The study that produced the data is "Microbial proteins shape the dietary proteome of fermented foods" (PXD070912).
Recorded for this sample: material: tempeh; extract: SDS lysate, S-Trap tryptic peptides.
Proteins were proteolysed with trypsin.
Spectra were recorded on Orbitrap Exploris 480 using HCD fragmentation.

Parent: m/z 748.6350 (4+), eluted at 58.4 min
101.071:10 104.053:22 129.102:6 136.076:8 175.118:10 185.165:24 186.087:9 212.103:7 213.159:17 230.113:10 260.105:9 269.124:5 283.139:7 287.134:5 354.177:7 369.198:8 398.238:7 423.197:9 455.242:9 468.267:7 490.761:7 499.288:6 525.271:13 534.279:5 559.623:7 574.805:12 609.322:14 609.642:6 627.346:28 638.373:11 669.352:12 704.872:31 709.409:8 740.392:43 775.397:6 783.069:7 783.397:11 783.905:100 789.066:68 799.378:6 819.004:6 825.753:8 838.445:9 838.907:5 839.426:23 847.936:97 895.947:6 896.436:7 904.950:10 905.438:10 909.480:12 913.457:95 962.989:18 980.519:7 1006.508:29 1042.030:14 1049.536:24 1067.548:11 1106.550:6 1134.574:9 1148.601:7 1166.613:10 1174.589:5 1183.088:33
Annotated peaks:
y1+ 175.118
y3+ 369.198
y4+ 468.267
y6+ 638.373
y7+ 709.409
y12++ 669.352
y13++ 704.872
y14++ 740.392
y15++ 783.905
y16++ 847.936
y17++ 913.457
y18++ 962.989
y19++ 1006.508
y20++ 1042.030
y23++ 1134.574
y24++ 1183.088
y24+++ 789.066
b2+ 213.159
b4+ 398.238
b5+ 499.288
b6+ 627.346
b9+ 838.445
b10+ 909.480
b11+ 980.519
b12+ 1067.548
b13+ 1166.613
y15-NH3++ 775.397
y16-NH3++ 839.426
y17-NH3++ 904.950
y24-NH3++ 1174.589
b12-H2O+ 1049.536
b13-H2O+ 1148.601
a2+ 185.165
int GQ 186.087
int PGG 212.103
int QT 230.113
int MQ 260.105
int GQT-H2O 269.124
int QPG 283.139
int GQT 287.134
int PGGAA 354.177
Q immonium 101.071
M immonium 104.053
Peptide: VLGQTQPGGAASVMQSAATRNEQAGLVGHR
Assignment confidence: 99%
Runners-up: none in contention
PTMs: none; Molecular formula: C123H207N43O42S; Monoisotopic mass: 2990.5104 Da; Error: +0.1 ppm; Intensity explained: 84%; Bond coverage: 20 of 29; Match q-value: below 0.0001; Measured neutral mass: 2990.511 Da; Stretches of unproven order: V1-L2, G3-Q4, T19-Q23, G25-L26, G28-H29